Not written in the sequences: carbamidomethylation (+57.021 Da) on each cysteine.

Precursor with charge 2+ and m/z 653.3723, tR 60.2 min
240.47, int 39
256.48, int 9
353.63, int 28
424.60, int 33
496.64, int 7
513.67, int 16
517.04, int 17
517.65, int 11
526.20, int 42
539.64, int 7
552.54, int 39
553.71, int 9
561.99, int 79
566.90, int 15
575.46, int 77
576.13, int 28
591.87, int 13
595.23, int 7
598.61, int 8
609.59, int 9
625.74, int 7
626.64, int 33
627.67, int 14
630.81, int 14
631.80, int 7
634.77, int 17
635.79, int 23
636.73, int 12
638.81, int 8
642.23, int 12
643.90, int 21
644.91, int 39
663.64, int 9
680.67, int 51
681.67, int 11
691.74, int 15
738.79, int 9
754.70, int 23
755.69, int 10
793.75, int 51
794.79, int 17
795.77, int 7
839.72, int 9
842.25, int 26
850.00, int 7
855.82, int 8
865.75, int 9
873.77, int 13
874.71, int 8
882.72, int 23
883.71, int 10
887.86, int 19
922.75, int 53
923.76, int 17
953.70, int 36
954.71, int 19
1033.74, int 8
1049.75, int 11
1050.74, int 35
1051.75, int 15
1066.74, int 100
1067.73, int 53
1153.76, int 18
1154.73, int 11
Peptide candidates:
1. GVVQELQQAISK(+6) [90%]
Elemental formula: C50[13C]6H98N16O19
Calculated monoisotopic mass: 1304.7395 Da
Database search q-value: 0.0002
Ions assigned:
240.47  y2
256.48  b3
353.63  y3
424.60  y4
496.64  b5-17
526.20  y9^2+
552.54  y5
553.71  y5 isotope
575.46  y10^2+
598.61  a6
609.59  b6-17
626.64  b6
627.67  b6 isotope
663.64  y6-17
680.67  y6
681.67  y6 isotope
754.70  b7
755.69  b7 isotope
793.75  y7
794.79  y7 isotope
865.75  b8-17
882.72  b8
883.71  b8 isotope
922.75  y8
923.76  y8 isotope
953.70  b9
954.71  b9 isotope
1033.74  y9-17
1049.75  b10-17
1050.74  y9
1051.75  y9 isotope
1066.74  b10
1067.73  b10 isotope
1153.76  b11
1154.73  b11 isotope

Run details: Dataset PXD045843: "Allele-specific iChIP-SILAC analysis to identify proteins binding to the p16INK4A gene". Sampled organism(s): Homo sapiens. Experimental condition: strain: HCT116; material: cells; treatment: anti-FLAG immunoprecipitation (iChIP of p16INK4A locus). Protease: trypsin. MS2 spectra: CID, acquired on LTQ Orbitrap Velos. Expect fragment mass errors of up to 0.5 m/z.